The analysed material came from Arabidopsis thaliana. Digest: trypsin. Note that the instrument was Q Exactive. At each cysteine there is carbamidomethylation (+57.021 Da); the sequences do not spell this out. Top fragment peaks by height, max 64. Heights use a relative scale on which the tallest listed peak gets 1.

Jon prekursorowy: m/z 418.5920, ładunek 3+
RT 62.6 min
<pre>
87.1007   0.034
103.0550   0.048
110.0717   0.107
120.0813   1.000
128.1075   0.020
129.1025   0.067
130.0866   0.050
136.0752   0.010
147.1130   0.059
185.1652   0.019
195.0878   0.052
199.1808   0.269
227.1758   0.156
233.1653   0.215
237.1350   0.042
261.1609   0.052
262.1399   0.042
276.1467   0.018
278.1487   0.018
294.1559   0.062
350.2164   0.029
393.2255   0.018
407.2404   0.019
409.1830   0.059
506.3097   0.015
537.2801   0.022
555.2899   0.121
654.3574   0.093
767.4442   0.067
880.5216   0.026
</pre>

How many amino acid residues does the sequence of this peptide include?
11 residues.

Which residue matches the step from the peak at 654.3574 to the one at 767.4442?
They sit 113.0868 apart, and that matches leucine or isoleucine (L/I) (residue mass 113.0841).

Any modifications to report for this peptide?
Modifications to report: none.

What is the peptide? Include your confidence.
FLLLIVHGVDK [secure, 99%]

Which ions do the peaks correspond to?
m/z 120.08: immonium F
m/z 199.18: LL-CO internal
m/z 233.17: a2
m/z 227.18: LL internal
m/z 555.29: y5
m/z 110.07: immonium H
m/z 654.36: y6
m/z 129.10: y1-H2O
m/z 767.44: y7
m/z 294.16: VHG internal
m/z 409.18: HGVD internal
m/z 147.11: y1
m/z 195.09: HG internal
m/z 261.16: b2
m/z 130.09: y1-NH3
m/z 237.14: VH internal
m/z 262.14: y2
m/z 350.22: IVH internal
m/z 880.52: y8
m/z 537.28: y5-H2O
m/z 407.24: IVHG internal
m/z 278.15: y5++
m/z 393.23: VHGV internal

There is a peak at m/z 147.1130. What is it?
You are looking at y1 at m/z 147.1130, which corresponds to the last residue (K), charge 1+.

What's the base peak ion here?
Peak at m/z 120.0813, assigned immonium F: the immonium ion of phenylalanine.